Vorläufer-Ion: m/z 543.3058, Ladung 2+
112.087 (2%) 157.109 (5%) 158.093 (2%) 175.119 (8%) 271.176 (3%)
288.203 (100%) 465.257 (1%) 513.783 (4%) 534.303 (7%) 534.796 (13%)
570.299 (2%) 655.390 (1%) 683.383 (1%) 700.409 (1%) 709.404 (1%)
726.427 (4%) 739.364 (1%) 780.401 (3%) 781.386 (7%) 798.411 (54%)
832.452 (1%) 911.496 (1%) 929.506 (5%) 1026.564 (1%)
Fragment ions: y1+ = 175.119; y2+ = 288.203; y8+ = 832.452; y9+ = 929.506; y9++ = 465.257; b6+ = 570.299; b7+ = 683.383; b8+ = 798.411; b9+ = 911.496; y1-H2O+ = 157.109; y1-NH3+ = 158.093; y2-NH3+ = 271.176; b8-H2O+ = 780.401; b8-NH3+ = 781.386; a7+ = 655.390; precursor-H2O++ = 534.303; precursor-NH3++ = 534.796; R-NH3 immonium = 112.087
Proposed peptides:
1. RPSAASIDLR - very strong, 99%
Molecular formula: C45H80N16O15; Calculated mass: 1084.5989 Da; Precursor mass error: -1.7 ppm; Observed mass: 1084.597 Da; Residues whose order the peaks leave open: S3-S6

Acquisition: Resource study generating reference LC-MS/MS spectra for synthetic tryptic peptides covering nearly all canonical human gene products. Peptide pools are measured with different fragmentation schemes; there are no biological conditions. Experimental condition: run type: standard. Fragmented using HCD. Material: synthetic peptides.